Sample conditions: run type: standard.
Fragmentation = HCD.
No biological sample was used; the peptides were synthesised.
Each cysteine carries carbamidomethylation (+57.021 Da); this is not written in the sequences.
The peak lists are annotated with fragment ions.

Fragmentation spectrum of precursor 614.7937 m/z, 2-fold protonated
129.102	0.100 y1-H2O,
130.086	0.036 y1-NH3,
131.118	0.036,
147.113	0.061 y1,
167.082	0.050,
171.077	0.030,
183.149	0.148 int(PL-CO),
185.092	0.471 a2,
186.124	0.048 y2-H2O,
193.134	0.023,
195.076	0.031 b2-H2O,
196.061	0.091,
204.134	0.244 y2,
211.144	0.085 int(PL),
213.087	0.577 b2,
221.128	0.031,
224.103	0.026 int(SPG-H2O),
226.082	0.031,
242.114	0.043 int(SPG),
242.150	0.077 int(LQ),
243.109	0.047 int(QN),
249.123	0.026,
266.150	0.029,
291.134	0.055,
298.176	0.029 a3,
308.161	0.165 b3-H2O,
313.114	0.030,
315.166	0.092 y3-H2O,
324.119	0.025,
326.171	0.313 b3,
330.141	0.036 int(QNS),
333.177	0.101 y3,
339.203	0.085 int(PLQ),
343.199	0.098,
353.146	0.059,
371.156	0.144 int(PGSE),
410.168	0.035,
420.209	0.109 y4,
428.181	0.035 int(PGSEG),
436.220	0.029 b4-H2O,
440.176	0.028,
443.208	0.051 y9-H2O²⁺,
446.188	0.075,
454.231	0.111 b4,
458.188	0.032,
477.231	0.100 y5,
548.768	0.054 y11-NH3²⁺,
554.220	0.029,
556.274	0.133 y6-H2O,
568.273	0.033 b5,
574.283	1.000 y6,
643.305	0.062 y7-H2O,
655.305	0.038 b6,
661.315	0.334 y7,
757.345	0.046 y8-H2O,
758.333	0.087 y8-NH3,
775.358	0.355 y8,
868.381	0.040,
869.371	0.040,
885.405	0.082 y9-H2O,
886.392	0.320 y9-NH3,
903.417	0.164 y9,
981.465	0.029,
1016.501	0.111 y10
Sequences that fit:
* DPLQNSPGSEGK (secure)
Modified residues: none
Calculated mass: 1227.5731 Da
Error: -0.2 ppm
Precursor neutral mass: 1227.573 Da